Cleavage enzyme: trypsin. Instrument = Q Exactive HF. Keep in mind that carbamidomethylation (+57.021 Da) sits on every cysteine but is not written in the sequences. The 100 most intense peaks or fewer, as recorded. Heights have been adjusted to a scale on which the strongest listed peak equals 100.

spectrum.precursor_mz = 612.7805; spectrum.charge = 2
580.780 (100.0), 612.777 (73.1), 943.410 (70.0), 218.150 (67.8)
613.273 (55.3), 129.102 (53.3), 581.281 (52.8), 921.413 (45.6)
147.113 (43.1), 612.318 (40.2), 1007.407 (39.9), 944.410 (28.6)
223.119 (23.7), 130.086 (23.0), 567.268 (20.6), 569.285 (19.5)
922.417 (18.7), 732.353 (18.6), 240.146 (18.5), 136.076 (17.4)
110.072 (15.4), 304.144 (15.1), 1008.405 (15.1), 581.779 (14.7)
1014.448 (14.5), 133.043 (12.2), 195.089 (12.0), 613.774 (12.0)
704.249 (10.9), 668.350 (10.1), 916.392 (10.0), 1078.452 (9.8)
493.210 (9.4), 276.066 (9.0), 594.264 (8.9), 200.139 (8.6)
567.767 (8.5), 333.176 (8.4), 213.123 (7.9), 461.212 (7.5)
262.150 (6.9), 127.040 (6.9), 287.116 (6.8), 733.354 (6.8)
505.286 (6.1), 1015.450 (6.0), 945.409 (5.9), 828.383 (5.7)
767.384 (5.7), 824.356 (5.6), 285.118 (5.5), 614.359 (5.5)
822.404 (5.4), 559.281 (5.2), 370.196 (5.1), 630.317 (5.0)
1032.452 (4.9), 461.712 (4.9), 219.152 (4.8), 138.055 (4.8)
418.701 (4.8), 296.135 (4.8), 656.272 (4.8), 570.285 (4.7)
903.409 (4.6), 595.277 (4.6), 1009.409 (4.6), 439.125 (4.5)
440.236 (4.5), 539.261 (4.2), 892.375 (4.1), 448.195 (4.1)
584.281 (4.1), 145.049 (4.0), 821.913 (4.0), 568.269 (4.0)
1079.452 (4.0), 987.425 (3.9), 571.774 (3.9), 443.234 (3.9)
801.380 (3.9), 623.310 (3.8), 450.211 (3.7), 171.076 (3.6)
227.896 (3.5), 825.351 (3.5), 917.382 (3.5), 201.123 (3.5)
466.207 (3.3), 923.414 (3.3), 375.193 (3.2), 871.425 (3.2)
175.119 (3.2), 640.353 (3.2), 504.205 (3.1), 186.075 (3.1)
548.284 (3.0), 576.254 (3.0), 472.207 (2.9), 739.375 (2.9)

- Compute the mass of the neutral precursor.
  It is 1223.546 Da, since (m/z − 1.00728) × 2 gives that value.

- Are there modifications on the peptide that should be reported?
  Yes; oxidation on M1.

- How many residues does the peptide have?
  It contains 10 residues.

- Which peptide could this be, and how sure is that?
  M(ox)RPPAYCDAK
Certainty: 99%

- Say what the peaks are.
  y1-H2O at 129.102; y1-NH3 at 130.086; imm C(cam) at 133.043; imm Y at 136.076; y1 at 147.113; y2-H2O at 200.139; y2-NH3 at 201.123; y2 at 218.150; y2 iso1 at 219.152; b2-CH4SO at 240.146; b2-NH3 at 287.116; b2 at 304.144; y3 at 333.176; int(YCD) at 439.125; y8++ at 461.212; y8++ iso1 at 461.712; y4 at 493.210; b8++ at 504.205; b5-CH4SO at 505.286; y9++ at 539.261; b5 at 569.285; b5 iso1 at 570.285; p-CH4SO++ at 580.780; p-CH4SO++ iso1 at 581.281; p-CH4SO++ iso2 at 581.779; p++ at 612.777; p++ iso1 at 613.273; p++ iso2 at 613.774; y5 at 656.272; b6-CH4SO at 668.350; b6 at 732.353; b6 iso1 at 733.354; y7 at 824.356; b7-CH4SO at 828.383; b7 at 892.375; y8-H2O at 903.409; y8 at 921.413; y8 iso1 at 922.417; y8 iso2 at 923.414; b8-CH4SO at 943.410; b8-CH4SO iso1 at 944.410; b8-CH4SO iso2 at 945.409; b8 at 1007.407; b8 iso1 at 1008.405; b8 iso2 at 1009.409; b9-CH4SO at 1014.448; b9-CH4SO iso1 at 1015.450; b9 at 1078.452; b9 iso1 at 1079.452

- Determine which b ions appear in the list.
  b2, b5, b6, b7, b8 and b9.

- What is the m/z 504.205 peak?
  m/z 504.205, ion b8++, the first 8 residues (MRPPAYCD), charge 2+.

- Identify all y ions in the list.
  y1, y2, y3, y4, y5, y7, y8 and y9.

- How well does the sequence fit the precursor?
  theoretical_mz=612.7786; error=+3.0 ppm.